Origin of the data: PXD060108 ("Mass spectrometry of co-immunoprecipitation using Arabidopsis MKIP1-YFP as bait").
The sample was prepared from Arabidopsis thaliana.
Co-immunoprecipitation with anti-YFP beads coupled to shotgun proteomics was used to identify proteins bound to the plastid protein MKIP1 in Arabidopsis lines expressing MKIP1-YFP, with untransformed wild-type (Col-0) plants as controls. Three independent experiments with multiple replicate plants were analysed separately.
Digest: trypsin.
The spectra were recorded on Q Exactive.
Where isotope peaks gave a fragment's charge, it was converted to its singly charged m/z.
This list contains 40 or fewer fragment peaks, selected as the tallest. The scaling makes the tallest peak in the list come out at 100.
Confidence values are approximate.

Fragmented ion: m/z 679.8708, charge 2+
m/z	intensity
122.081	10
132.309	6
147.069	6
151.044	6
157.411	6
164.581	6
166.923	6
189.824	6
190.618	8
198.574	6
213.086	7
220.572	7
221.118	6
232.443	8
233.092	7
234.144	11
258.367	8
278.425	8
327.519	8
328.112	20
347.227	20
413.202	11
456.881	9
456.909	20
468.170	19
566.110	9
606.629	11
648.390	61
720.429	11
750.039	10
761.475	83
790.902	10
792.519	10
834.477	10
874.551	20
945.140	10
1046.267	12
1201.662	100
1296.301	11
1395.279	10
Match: HTDMLSTLISLK
Conf.: 0.90
Explained intensity: 20% | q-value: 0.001 | Residues whose order the peaks leave open: H1-M4, S6-I9, S10-K12
Peak assignments: y7 = 761.475 | y8 = 874.551 | y3 = 347.227